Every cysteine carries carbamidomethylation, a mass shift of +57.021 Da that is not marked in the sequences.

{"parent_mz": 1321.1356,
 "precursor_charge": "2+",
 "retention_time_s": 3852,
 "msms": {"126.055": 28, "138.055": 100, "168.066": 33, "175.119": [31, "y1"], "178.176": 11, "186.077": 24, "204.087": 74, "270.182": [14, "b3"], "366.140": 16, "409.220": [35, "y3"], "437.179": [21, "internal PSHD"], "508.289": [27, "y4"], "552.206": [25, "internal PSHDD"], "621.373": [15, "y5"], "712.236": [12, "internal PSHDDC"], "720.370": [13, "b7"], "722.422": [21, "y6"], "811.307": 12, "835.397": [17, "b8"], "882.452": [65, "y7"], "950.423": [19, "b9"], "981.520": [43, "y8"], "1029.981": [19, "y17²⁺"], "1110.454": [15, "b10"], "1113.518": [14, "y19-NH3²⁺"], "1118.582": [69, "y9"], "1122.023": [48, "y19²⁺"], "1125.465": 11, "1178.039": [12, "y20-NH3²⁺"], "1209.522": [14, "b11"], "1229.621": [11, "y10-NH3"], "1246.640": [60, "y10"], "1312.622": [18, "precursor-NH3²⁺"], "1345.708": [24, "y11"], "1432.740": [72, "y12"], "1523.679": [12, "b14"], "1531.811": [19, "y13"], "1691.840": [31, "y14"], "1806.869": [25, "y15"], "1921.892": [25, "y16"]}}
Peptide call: LGVEPSHDDCVSVQHVCTIVSFR (confidence 99%)
Modified residues: only the fixed ones | Molecular formula: C112H177N33O37S2 | Theoretical neutral mass: 2640.2425 Da | Precursor error: +5.4 ppm | Bonds covered: 18 of 22 | Order taken from the database: L1-V3, P5-S6, S21-F22

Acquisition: Conditions of this sample: organism: Mus musculus; material: brain; treatment: sialidase. For digestion, trypsin was used. The measurements used Orbitrap Fusion Lumos as the mass spectrometer and HCD for fragmentation.